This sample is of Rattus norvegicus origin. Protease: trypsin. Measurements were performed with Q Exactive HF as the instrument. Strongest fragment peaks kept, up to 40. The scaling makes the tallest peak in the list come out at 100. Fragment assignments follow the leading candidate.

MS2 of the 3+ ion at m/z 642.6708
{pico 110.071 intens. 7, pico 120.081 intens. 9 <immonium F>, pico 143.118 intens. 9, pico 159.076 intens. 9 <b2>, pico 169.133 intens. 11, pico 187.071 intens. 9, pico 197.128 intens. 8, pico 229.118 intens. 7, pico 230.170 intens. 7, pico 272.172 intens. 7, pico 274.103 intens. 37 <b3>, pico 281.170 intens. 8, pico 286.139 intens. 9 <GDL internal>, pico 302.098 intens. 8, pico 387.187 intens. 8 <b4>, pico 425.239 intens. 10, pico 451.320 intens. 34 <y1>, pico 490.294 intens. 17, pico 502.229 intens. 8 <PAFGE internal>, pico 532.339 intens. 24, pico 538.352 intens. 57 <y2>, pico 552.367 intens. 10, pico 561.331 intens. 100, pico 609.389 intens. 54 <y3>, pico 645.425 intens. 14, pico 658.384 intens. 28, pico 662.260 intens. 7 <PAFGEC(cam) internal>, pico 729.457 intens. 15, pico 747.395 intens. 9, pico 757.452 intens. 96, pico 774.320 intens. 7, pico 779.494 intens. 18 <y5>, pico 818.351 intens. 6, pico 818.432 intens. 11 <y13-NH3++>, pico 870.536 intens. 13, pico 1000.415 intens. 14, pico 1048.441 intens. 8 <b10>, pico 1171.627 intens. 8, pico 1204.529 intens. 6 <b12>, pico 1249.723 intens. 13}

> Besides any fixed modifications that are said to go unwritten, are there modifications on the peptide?
Yes. Reportable: carbamidomethylation on C10 and a TMTpro tag on K16.

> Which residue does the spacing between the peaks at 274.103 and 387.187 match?
Delta = 113.084; match: leucine or isoleucine (L/I) (residue mass 113.084).

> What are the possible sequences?
* TGDLPAFGEC(cam)VGIASK(tmtpro) - confident

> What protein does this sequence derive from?
Talin 2 (Tln2, D3ZA84), residues 1420 to 1435 (shared; other genes: 1).

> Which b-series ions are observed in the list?
b2, b3, b4, b10 and b12.